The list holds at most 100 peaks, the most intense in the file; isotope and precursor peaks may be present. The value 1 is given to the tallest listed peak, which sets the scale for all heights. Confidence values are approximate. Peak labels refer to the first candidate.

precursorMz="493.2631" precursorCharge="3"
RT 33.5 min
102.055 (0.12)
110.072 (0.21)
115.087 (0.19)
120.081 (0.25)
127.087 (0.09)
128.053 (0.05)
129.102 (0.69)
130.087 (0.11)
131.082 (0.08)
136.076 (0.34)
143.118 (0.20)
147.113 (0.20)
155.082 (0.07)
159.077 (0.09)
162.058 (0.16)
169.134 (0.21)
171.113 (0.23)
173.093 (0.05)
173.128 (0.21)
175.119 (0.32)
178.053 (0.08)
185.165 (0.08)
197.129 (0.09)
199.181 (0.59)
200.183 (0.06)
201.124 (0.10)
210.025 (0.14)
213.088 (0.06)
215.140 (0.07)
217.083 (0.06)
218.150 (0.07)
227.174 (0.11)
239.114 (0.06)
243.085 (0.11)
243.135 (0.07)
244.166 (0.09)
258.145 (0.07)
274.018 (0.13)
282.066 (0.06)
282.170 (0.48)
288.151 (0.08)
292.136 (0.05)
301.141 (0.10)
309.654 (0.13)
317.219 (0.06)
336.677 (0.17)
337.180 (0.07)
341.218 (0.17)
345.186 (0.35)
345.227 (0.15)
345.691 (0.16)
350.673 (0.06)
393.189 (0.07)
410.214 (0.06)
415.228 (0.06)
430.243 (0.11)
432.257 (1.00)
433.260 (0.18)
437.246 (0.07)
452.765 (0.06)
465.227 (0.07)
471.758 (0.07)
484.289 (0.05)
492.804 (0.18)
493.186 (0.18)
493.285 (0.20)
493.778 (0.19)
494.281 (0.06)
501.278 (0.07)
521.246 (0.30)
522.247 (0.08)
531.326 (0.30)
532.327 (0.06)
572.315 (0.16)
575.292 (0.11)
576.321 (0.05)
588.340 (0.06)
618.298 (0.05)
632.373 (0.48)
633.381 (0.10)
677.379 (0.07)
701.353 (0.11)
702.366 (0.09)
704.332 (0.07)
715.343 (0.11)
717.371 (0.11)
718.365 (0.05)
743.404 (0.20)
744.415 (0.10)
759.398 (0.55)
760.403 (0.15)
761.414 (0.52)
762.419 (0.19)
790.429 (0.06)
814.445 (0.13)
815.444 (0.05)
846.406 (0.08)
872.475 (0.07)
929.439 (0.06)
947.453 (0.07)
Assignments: E immonium = 102.055, H immonium = 110.072, a2 = 127.087, b2 = 155.082, y1 = 175.119, int(SGL) = 258.145, b6-NH3++ = 301.141, b6++ = 309.654, y3 = 345.227, b7-NH3++ = 350.673, b4 = 393.189, y4-NH3 = 415.228, y4 = 432.257, y4 13C = 433.260, b9-H2O++ = 465.227, b5 = 521.246, b5 13C = 522.247, y5 = 531.326, y5 13C = 532.327, b6 = 618.298, y6 = 632.373, y6 13C = 633.381, y13-NH3++ = 702.366, b7 = 717.371, y7-H2O = 743.404, y7-H2O 13C = 744.415, y7 = 761.414, y7 13C = 762.419, b8 = 846.406, b9-H2O = 929.439, b9 = 947.453
Peptide: GPTHQPVETVSGLR [confident, 99%]
Theoretical neutral mass: 1476.7685 Da | Error: -0.7 ppm | Explained intensity: 36% | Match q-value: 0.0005 | Organism: Ectocarpus siliculosus | Precursor neutral mass: 1476.767 Da | Termini: one end was not made by the enzyme | Stretches of unproven order: G1-P2, T3-H4, G12-L13

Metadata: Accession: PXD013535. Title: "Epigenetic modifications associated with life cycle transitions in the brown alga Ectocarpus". Origin (species): Ectocarpus siliculosus. Digested with trypsin. Fragmentation by HCD; spectra measured on Q Exactive HF-X.